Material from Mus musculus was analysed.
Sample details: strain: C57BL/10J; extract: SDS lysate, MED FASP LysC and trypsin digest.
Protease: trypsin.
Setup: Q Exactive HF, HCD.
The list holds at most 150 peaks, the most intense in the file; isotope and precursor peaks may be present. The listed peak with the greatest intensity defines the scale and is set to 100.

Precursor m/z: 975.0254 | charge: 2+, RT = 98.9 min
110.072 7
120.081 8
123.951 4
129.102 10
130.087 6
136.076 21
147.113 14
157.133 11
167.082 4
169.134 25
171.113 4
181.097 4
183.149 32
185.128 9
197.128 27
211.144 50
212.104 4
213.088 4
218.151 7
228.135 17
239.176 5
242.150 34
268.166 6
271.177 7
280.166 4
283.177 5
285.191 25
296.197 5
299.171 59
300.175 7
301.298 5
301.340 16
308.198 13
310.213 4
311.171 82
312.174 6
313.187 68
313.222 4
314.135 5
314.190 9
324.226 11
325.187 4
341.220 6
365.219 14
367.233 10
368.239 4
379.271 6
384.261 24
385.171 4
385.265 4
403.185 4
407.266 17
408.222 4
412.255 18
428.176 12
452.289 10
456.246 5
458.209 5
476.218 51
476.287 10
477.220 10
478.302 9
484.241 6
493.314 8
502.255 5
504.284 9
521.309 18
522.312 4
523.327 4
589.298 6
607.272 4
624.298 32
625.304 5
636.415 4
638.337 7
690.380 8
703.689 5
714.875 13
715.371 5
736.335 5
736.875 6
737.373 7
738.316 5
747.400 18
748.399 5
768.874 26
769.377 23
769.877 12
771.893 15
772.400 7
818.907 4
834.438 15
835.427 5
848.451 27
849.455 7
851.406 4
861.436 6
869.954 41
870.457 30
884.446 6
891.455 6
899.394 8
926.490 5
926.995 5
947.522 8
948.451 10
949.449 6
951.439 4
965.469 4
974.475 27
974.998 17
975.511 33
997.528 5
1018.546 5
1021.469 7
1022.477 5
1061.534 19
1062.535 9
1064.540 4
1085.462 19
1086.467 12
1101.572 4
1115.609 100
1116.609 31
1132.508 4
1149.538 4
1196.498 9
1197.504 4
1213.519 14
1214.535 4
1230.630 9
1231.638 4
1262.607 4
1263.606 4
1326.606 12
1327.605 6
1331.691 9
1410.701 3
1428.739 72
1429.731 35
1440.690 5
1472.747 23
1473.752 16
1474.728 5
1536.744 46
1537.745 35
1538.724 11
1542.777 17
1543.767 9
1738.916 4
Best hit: PLPVNPTDPAVTGPDIFAK
Match confidence: 99%
Competing matches: none in contention
Modified residues: none; Calculated mass: 1948.0306 Da; Precursor error: +2.9 ppm; Cleavages seen: 17 of 18; Protein: Tyrosine-protein phosphatase non-receptor type 23 (Ptpn23, Q6PB44); Residues: 341-359; Organism: Mus musculus; Neutral mass: 1948.036 Da; Order taken from the database: P14-D15
Fragment ions:
  120.081 imm F
  129.102 y1-H2O
  130.087 y1-NH3
  147.113 y1
  183.149 a2
  211.144 b2
  218.151 y2
  268.166 internal-PAV
  308.198 b3
  310.213 internal-LPV
  311.171 internal-PVN
  312.174 internal-PVN 13C
  314.135 internal-PTD
  365.219 y3
  379.271 a4
  385.171 internal-TDPA
  407.266 b4
  408.222 internal-PVNP
  428.176 internal-NPTD
  478.302 y4
  493.314 a5
  504.284 b5-NH3
  521.309 b5
  522.312 b5 13C
  624.298 internal-PVNPTD
  625.304 internal-PVNPTD 13C
  690.380 y6
  714.875 y14++
  715.371 y14++ 13C
  747.400 y7
  748.399 y7 13C
  771.893 y15++
  772.400 y15++ 13C
  834.438 b8
  848.451 y8
  849.455 y8 13C
  861.436 y17-NH3++
  869.954 y17++
  870.457 y17++ 13C
  926.490 y18++
  926.995 y18++ 13C
  947.522 y9
  1018.546 y10
  1115.609 y11
  1116.609 y11 13C
  1230.630 y12
  1231.638 y12 13C
  1331.691 y13
  1428.739 y14
  1429.731 y14 13C
  1542.777 y15
  1543.767 y15 13C
  1738.916 y17